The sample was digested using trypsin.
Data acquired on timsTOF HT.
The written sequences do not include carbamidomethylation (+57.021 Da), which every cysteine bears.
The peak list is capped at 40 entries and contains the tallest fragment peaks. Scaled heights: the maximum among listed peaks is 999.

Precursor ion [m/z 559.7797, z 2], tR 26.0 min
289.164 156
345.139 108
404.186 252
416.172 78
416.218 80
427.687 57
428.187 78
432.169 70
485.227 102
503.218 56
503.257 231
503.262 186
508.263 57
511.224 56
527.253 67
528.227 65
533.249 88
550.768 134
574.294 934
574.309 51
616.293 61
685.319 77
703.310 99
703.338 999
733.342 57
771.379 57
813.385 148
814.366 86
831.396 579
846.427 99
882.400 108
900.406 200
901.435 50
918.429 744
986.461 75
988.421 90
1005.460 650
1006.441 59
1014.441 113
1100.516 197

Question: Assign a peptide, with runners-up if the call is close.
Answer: LSSQEAVDNR (0.99)

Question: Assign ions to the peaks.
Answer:
y2: 289.164
internal SQE: 345.139
y3: 404.186
b4: 416.218
internal SSQE: 432.169
y4: 503.257
b5-NH3: 528.227
p-H2O(2+): 550.768
y5: 574.294
b6: 616.293
y6: 703.338
y7-H2O: 813.385
y7-NH3: 814.366
y7: 831.396
y8: 918.429
y9: 1005.460

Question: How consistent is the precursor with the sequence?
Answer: From the calculated m/z, 559.7755, an error of +7.6 ppm follows.

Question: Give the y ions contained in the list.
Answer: y2, y3, y4, y5, y6, y7, y8 and y9.

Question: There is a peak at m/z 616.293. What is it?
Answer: The ion at m/z 616.293 is b6, corresponding to the first 6 residues (LSSQEA), charge 1+.